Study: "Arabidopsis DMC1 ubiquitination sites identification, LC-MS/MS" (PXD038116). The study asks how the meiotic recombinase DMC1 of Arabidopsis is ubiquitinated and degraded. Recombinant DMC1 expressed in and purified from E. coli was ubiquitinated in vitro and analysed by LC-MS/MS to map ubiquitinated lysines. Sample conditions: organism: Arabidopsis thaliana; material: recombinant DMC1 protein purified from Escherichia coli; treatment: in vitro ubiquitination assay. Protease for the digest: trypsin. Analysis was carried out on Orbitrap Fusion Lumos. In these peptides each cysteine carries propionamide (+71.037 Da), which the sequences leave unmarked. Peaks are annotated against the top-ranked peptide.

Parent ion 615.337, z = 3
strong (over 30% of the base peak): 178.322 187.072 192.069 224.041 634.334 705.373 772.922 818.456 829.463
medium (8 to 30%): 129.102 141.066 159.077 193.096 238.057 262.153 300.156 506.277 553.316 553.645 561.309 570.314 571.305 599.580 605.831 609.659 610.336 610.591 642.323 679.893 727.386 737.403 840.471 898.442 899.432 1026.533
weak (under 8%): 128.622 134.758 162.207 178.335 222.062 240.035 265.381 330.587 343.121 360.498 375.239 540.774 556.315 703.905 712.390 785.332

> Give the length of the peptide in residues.
It contains 16 residues.

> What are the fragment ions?
159.077,a2
187.072,b2
262.153,y2
300.156,b3
375.239,y3
506.277,y4
561.309,b10-H2O++
570.314,b10++
605.831,b11++
609.659,precursor-NH3+++
634.334,y5
642.323,b6
679.893,y11++
705.373,y6
737.403,y12++
772.922,y13++
818.456,y7
829.463,y14++
898.442,b8
1026.533,b9

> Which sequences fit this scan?
#1 GELADRQQKLAQMLSR (0.99)

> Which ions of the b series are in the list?
b2, b3, b6, b8, b9, b10 and b11.

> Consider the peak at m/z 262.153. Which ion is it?
Peak m/z 262.153 -> y2: the last 2 residues (SR), charge 1+.

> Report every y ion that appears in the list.
y2, y3, y4, y5, y6, y7, y11, y12, y13 and y14.

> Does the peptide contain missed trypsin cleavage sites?
Total missed: 2 (after R6 and K9).